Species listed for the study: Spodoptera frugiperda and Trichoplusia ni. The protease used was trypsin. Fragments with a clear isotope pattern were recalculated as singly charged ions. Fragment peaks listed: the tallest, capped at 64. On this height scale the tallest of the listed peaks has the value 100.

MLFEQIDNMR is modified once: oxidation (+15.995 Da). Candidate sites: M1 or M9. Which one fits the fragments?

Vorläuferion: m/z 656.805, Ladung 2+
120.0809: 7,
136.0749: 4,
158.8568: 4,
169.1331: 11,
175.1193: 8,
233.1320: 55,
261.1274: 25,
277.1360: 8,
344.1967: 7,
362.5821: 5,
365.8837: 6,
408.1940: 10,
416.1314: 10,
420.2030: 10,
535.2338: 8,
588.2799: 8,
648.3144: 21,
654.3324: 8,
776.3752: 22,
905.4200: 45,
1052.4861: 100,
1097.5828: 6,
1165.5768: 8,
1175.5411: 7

The modification lies on M1, hence M[Oxidation]LFEQIDNMR. A fit to b2 at 261.1274, y7 at 905.4200 and y8 at 1052.4861 is obtained with M1 and not with M9.

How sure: confident, 99%
Labelled peaks: 175.1193: y1 +R, 420.2030: y3 +NM, 535.2338: y4 +D, 648.3144: y5 +I, 776.3752: y6 +Q, 905.4200: y7 +E, 1052.4861: y8 +F, 1165.5768: y9 +L, 261.1274: b2 +M[Oxidation]L, 408.1940: b3 +F, 344.1967: b3-CH4SO, 233.1320: a2, 120.0809: F immonium